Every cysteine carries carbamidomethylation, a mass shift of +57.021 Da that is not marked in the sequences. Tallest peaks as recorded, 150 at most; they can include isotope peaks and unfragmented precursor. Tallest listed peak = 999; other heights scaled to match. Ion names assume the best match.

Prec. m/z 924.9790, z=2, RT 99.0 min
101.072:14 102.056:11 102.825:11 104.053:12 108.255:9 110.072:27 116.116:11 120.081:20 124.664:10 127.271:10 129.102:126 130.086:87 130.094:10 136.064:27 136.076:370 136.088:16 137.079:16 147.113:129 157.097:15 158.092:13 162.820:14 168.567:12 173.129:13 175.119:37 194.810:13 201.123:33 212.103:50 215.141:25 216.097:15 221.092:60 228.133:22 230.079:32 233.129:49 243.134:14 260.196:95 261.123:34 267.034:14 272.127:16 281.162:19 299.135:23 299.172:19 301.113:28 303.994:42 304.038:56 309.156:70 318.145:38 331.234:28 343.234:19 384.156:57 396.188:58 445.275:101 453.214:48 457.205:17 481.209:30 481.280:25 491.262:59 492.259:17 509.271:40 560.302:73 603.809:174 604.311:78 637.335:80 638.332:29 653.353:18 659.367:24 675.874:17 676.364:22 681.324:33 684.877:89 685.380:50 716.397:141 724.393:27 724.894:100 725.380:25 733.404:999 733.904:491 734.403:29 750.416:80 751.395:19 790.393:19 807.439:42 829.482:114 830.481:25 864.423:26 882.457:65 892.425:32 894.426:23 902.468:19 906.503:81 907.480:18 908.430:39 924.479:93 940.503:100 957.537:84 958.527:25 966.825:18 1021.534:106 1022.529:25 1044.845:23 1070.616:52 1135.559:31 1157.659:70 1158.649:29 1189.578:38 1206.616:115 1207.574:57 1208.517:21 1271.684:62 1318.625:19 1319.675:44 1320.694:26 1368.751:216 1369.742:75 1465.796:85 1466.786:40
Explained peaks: 147.113 -> y1+ +K | 260.196 -> y2+ +I | 331.234 -> y3+ +A | 445.275 -> y4+ +N | 560.302 -> y5+ +D | 659.367 -> y6+ +V | 716.397 -> y7+ +G | 829.482 -> y8+ +L | 957.537 -> y9+ +Q | 1070.616 -> y10+ +I | 1157.659 -> y11+ +S | 1271.684 -> y12+ +N | 1368.751 -> y13+ +P | 684.877 -> y13++ | 1465.796 -> y14+ +P | 733.404 -> y14++ | 221.092 -> b2+ +YG | 384.156 -> b3+ +Y | 481.209 -> b4+ +P | 892.425 -> b8+ | 129.102 -> y1-H2O+ | 130.086 -> y1-NH3+ | 940.503 -> y9-NH3+ | 675.874 -> y13-H2O++ | 676.364 -> y13-NH3++ | 724.393 -> y14-H2O++ | 724.894 -> y14-NH3++ | 453.214 -> a4+ | 864.423 -> a8+ | 157.097 -> internal-GV | 173.129 -> internal-SI-CO | 201.123 -> internal-SI | 212.103 -> internal-PN | 230.079 -> internal-DN | 233.129 -> internal-YP-CO | 261.123 -> internal-YP | 299.135 -> internal-PNS | 299.172 -> internal-QLG | 301.113 -> internal-DNA | 309.156 -> internal-PPN | 318.145 -> internal-GYP | 396.188 -> internal-PPNS | 509.271 -> internal-PPNSI | 637.335 -> internal-PPNSIQ | 101.072 -> immonium Q | 136.076 -> immonium Y | 137.079 -> immonium Y isotope | 685.380 -> y13++ isotope | 733.904 -> y14++ isotope | 734.403 -> y14++ 2nd isotope | 830.481 -> y8+ isotope | 1369.742 -> y13+ isotope
Top hit: YGYPPNSIQLGVDNAIK
Probability correct: 0.99
Modified residues: none
Theoretical neutral mass: 1847.9418 Da
Precursor mass error: +0.9 ppm
Share of listed intensity explained: 69%
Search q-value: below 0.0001
Protein: Type I restriction enzyme endonuclease subunit (hsdR, A0AAI8QI75)
Species: Helicobacter cinaedi
Measured neutral mass: 1847.943 Da

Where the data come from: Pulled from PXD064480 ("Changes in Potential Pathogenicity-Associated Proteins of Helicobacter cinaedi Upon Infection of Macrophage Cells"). Source organism: Helicobacter cinaedi CCUG 18818 = ATCC BAA-847. Sample details: strain: ATCC BAA-847. The proteins had been digested by trypsin. Instrument of acquisition: Q Exactive HF.